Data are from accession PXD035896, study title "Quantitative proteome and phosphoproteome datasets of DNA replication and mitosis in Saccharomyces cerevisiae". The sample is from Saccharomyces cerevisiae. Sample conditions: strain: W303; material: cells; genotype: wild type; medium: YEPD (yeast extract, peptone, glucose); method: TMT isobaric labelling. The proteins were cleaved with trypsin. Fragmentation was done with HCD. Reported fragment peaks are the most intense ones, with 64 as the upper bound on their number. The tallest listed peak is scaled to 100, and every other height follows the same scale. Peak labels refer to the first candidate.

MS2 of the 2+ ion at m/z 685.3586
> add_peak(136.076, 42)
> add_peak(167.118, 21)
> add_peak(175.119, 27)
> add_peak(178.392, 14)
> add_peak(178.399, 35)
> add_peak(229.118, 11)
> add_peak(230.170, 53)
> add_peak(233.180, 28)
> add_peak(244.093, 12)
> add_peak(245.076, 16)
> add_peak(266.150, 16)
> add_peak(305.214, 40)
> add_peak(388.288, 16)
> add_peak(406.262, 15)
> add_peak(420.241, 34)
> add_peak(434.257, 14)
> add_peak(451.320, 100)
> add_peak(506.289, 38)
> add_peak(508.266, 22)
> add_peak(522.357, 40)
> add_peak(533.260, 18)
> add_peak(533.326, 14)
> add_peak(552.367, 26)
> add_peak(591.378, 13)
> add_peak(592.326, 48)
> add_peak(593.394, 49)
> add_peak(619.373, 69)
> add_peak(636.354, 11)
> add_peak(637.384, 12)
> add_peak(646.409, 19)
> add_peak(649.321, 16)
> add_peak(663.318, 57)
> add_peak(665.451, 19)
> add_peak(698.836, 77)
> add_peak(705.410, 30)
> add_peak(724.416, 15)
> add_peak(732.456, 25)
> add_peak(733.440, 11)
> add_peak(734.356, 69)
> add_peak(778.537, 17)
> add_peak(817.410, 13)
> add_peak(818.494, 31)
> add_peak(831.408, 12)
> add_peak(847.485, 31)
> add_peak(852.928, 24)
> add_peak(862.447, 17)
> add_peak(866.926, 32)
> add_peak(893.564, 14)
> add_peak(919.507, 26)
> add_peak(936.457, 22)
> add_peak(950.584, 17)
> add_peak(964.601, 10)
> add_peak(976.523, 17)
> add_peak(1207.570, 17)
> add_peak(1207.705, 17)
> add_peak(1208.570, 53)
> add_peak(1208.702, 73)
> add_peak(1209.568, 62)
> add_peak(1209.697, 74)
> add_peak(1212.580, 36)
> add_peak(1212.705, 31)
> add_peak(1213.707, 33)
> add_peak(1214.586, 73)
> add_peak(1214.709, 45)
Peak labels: 175.119 y1+ +R; 508.266 y3+ +FW; 734.356 y5+ +PE; 936.457 y7+ +TT; 434.257 b1+ +[+304.2071]-E; 636.354 b3+ +TT; 862.447 b5+ +PE; 406.262 a1+; 305.214 cleaved tag
Leading candidate: [+304.2071]-ETTPEFWR
Conf.: strong, 90%
Molecular formula: C57[13C]7H93N13[15N]2O18 | Theoretical neutral mass: 1368.6999 Da | Explained intensity: 12% | Bonds covered: 4 of 7 | Protein match: Sideroflexin FSF1 (FSF1, Q12029) | Residues whose order the peaks leave open: P4-E5, F6-W7
Another precursor seems to contribute: [+304.2071]-DLLSADK[+304.2071] (2+, m/z 685.41): 451.320 y1+; 533.326 b2+; 637.384 y3+; 646.409 b3+; 724.416 y4+; 733.440 b4+; 919.507 b6+; 950.584 y6+